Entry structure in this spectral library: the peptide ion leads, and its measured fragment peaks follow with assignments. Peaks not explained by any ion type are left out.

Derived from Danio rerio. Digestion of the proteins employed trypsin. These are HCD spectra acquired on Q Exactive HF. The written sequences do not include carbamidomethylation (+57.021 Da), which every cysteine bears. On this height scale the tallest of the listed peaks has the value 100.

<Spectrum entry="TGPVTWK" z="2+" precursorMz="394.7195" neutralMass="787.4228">
<mz>147.113 159.076 159.090 298.175 315.684 333.192 434.242 533.309 630.358 687.382</mz>
<intensity>25 33 10 9 100 19 44 33 50 27</intensity>
<annotation>"y1" "b2" "immonium W" "internal-PVT" "y5^2+" "y2" "y3" "y4" "y5" "y6"</annotation>
</Spectrum>
Assignment confidence: 0.99

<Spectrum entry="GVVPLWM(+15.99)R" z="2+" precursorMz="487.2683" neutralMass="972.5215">
<mz>157.097 175.119 256.167 359.689 508.233 557.316 621.316 654.372 718.369</mz>
<intensity>33 23 11 74 34 12 17 93 100</intensity>
<annotation>"b2" "y1" "b3" "y5^2+" "y3" "y4-64" "y4" "y5-64" "y5"</annotation>
</Spectrum>
Assignment confidence: 0.99